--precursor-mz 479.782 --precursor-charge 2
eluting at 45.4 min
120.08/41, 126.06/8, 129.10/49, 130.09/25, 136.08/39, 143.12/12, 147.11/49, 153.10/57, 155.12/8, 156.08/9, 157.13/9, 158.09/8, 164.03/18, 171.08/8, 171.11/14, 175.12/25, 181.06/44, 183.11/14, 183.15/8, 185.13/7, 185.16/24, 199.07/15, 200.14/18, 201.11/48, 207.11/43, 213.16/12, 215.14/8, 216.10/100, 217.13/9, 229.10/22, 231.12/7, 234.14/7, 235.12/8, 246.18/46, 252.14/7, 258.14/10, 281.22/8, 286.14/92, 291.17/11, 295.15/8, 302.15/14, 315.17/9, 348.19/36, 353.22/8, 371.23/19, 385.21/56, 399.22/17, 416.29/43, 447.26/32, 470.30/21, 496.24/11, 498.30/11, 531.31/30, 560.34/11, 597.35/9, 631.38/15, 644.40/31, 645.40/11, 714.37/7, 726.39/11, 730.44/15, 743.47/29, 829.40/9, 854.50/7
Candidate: SQVIDGLVK, almost certain, 99%
Calculated mass: 957.5495 Da; Matched intensity: 42%; Bond coverage: 6 of 8; Taxon: Proteus mirabilis; Precursor neutral mass: 957.549 Da
Interpreted peaks:
* 216.10 = b2
* 286.14 = IDG internal
* 385.21 = VIDG internal
* 129.10 = y1-18
* 147.11 = y1
* 246.18 = y2
* 416.29 = y4
* 644.40 = y6
* 531.31 = y5
* 743.47 = y7
* 130.09 = y1-17
* 399.22 = IDGL internal
* 199.07 = b2-17
* 315.17 = b3
* 854.50 = y8-17
Another precursor seems to contribute: AMVVLVSGGK, charge 2, m/z 480.78; its peaks: b3 302.15, y4 348.19, y5 447.26, y6 560.34

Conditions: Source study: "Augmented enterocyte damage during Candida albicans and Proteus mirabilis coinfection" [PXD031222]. Species listed for the study: Candida albicans and Proteus mirabilis HI4320. Pellets were bead-beaten in SDS lysis buffer; supernatants were concentrated on C4 SPE. Proteins were reduced, alkylated, acetone-precipitated and digested with trypsin/LysC. Nano-LC on a 50 cm C18 column, positive ESI, Q Exactive HF data-dependent Top15 HCD, label-free. Experimental condition: strain: HI4320; medium: KBM cell culture medium; treatment: none (unconditioned medium); time: 5 h. Enzyme: trypsin. Acquisition was done on Q Exactive HF.